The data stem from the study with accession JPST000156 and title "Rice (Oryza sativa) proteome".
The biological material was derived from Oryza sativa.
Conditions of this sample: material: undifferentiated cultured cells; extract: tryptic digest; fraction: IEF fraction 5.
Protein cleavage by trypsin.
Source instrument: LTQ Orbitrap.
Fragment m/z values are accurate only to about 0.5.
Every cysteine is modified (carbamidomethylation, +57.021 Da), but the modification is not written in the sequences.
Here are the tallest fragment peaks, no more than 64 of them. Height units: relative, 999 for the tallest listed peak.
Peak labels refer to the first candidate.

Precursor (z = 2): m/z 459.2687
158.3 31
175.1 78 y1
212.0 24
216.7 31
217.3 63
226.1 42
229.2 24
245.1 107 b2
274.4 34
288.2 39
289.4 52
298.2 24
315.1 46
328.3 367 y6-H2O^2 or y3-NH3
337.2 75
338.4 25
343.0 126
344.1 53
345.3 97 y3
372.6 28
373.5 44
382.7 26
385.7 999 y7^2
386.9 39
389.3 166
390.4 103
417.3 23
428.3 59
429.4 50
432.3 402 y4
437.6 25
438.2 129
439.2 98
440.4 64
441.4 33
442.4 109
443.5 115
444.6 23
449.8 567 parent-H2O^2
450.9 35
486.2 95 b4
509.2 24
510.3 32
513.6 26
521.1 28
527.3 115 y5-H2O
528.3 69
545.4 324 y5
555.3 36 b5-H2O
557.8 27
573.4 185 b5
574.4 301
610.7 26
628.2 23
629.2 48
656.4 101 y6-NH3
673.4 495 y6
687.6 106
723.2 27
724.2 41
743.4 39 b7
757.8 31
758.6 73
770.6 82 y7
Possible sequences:
- FPQISAVR | 99%
PTMs: none
Elemental formula: C42H68N12O11
Monoisotopic mass: 916.5131 Da
Precursor mass error: +10.7 ppm
Intensity explained: 60%
Bonds covered: 6 of 7
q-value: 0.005
Observed mass: 916.523 Da
Order taken from the database: A6-V7